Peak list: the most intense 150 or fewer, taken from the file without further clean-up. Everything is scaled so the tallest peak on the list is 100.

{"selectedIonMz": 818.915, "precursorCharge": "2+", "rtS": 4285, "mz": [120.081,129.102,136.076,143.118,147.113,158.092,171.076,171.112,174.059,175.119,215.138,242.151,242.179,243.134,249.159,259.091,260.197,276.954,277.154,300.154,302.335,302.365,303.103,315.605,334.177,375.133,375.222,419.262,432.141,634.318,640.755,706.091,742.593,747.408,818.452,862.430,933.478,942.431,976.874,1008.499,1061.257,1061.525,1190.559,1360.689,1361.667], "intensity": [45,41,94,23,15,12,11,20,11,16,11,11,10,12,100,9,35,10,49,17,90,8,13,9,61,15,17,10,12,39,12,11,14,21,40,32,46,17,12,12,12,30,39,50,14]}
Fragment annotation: 129.10 (y1-H2O), 136.08 (immonium Y), 143.12 (int(LG-CO)), 147.11 (y1), 171.11 (int(LG)), 215.14 (int(LE-CO)), 243.13 (int(LE)), 249.16 (a2), 260.20 (y2), 277.15 (b2), 300.15 (int(GLE)), 334.18 (b3), 375.13 (int(C(+57.02)VD)), 375.22 (y3), 634.32 (y5), 747.41 (y6), 862.43 (y7), 933.48 (y8), 1061.53 (y9), 1190.56 (y10), 1360.69 (y12)
Proposed sequence: YLGLEQADIC(+57.02)VDIK (very high)
PTMs: carbamidomethylation on C10
Formula: C72H117N17O24S
Measured neutral mass: 1635.815 Da

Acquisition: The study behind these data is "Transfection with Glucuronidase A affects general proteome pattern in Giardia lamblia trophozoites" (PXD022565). Sample species: Giardia duodenalis assemblage B. Sample details: strain: WBC6; material: trophozoites; genotype: wild type (untransfected); medium: modified TYI-S-33. The protein sample was treated with trypsin for digestion. Run on Q Exactive HF, fragmented with HCD.